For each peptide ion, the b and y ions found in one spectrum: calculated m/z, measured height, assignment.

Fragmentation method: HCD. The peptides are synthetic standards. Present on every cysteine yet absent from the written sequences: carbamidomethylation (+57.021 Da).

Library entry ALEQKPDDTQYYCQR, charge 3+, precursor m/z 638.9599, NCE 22
<peaks>
175.119 (I=4) [y1],
185.128 (I=50) [b2],
232.108 (I=1) [y3²⁺],
303.178 (I=7) [y2],
313.639 (I=14) [y4²⁺],
314.171 (I=9) [b3],
391.706 (I=1) [b7²⁺],
395.171 (I=24) [y5²⁺],
442.230 (I=8) [b4],
449.219 (I=3) [b8²⁺],
459.200 (I=9) [y6²⁺],
463.208 (I=36) [y3],
499.743 (I=13) [b9²⁺],
509.724 (I=5) [y7²⁺],
563.772 (I=34) [b10²⁺],
567.238 (I=1) [y8²⁺],
570.325 (I=6) [b5],
626.271 (I=82) [y4],
645.304 (I=20) [b11²⁺],
673.278 (I=9) [y10²⁺],
726.836 (I=3) [b12²⁺],
737.325 (I=17) [y11²⁺],
782.404 (I=3) [b7],
789.335 (I=95) [y5],
801.354 (I=22) [y12²⁺],
806.851 (I=1) [b13²⁺],
865.876 (I=100) [y13²⁺],
870.880 (I=1) [b14²⁺],
897.431 (I=8) [b8],
917.393 (I=12) [y6],
922.418 (I=3) [y14²⁺],
998.479 (I=13) [b9],
1018.441 (I=2) [y7],
1126.537 (I=20) [b10],
1133.468 (I=1) [y8],
1289.601 (I=5) [b11],
1345.548 (I=5) [y10]
</peaks>

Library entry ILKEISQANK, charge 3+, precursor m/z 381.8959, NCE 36
<peaks>
147.113 (I=72) [y1],
261.156 (I=100) [y2],
332.193 (I=75) [y3],
460.251 (I=14) [y4],
484.313 (I=35) [b4],
547.283 (I=73) [y5],
660.367 (I=51) [y6],
789.410 (I=76) [y7]
</peaks>

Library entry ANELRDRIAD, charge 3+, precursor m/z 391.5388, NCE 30
<peaks>
134.045 (I=11) [y1],
186.087 (I=4) [b2],
205.082 (I=5) [y2],
373.201 (I=7) [y6²⁺],
429.743 (I=32) [y7²⁺],
474.267 (I=7) [y4],
484.767 (I=6) [b8²⁺],
494.265 (I=46) [y8²⁺],
551.286 (I=100) [y9²⁺],
589.294 (I=4) [y5]
</peaks>

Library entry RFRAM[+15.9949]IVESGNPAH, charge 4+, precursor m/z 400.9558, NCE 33
<peaks>
156.077 (I=100) [y1],
162.587 (I=16) [y3²⁺],
219.608 (I=1) [y4²⁺],
226.788 (I=2) [b5³⁺],
227.114 (I=28) [y2],
230.643 (I=1) [b3²⁺],
266.161 (I=4) [b4²⁺],
297.506 (I=1) [b7³⁺],
324.167 (I=59) [y3],
339.679 (I=20) [b5²⁺],
396.221 (I=27) [b6²⁺],
438.210 (I=5) [y4],
445.755 (I=31) [b7²⁺],
460.278 (I=1) [b3],
495.231 (I=3) [y5],
510.276 (I=33) [b8²⁺],
553.792 (I=9) [b9²⁺],
582.303 (I=19) [b10²⁺],
639.325 (I=1) [b11²⁺]
</peaks>

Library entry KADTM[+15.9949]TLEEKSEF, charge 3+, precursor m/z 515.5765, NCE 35
<peaks>
166.086 (I=100) [y1],
200.139 (I=6) [b2],
282.128 (I=30) [b5²⁺],
295.129 (I=3) [y2],
315.166 (I=13) [b3],
332.652 (I=16) [b6²⁺],
382.161 (I=5) [y3],
416.214 (I=33) [b4],
563.249 (I=34) [b5],
582.284 (I=14) [b10²⁺],
639.298 (I=39) [y5],
664.297 (I=75) [b6],
768.341 (I=58) [y6],
777.381 (I=8) [b7],
881.425 (I=8) [y7],
1035.466 (I=4) [b9]
</peaks>

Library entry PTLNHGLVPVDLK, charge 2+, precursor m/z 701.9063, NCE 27
<peaks>
147.113 (I=30) [y1],
199.108 (I=7) [b2],
260.197 (I=95) [y2],
312.192 (I=5) [b3],
375.224 (I=20) [y3],
426.235 (I=14) [b4],
489.293 (I=7) [y9²⁺],
546.314 (I=14) [y10²⁺],
563.294 (I=30) [b5],
571.345 (I=100) [y5],
572.311 (I=33) [b11²⁺],
602.856 (I=25) [y11²⁺],
620.315 (I=9) [b6],
628.854 (I=3) [b12²⁺],
653.380 (I=21) [y12²⁺],
670.413 (I=19) [y6],
733.399 (I=25) [b7],
783.497 (I=7) [y7],
832.468 (I=98) [b8],
840.519 (I=43) [y8],
977.578 (I=25) [y9],
1028.589 (I=12) [b10],
1091.621 (I=12) [y10],
1143.616 (I=66) [b11],
1256.700 (I=15) [b12]
</peaks>

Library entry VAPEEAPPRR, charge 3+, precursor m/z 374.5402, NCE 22
<peaks>
171.113 (I=12) [b2],
175.119 (I=1) [y1],
263.166 (I=1) [y4²⁺],
298.685 (I=3) [y5²⁺],
363.206 (I=7) [y6²⁺],
427.728 (I=10) [y7²⁺],
476.254 (I=100) [y8²⁺],
511.773 (I=11) [y9²⁺],
525.326 (I=1) [y4],
526.251 (I=1) [b5],
596.363 (I=1) [y5],
725.405 (I=1) [y6],
854.448 (I=1) [y7]
</peaks>

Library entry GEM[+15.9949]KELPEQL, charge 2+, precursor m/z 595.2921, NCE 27
<peaks>
132.102 (I=6) [y1],
187.071 (I=9) [b2],
260.160 (I=20) [y2],
334.107 (I=8) [b3],
352.668 (I=1) [b6²⁺],
389.203 (I=2) [y3],
401.194 (I=9) [b7²⁺],
462.202 (I=5) [b4],
465.715 (I=14) [b8²⁺],
486.256 (I=60) [y4],
502.260 (I=1) [y8²⁺],
529.745 (I=23) [b9²⁺],
566.781 (I=1) [y9²⁺],
591.244 (I=13) [b5],
599.340 (I=5) [y5],
704.328 (I=100) [b6],
728.383 (I=1) [y6],
801.381 (I=6) [b7],
856.477 (I=6) [y7],
930.424 (I=39) [b8],
1003.513 (I=7) [y8],
1058.482 (I=9) [b9]
</peaks>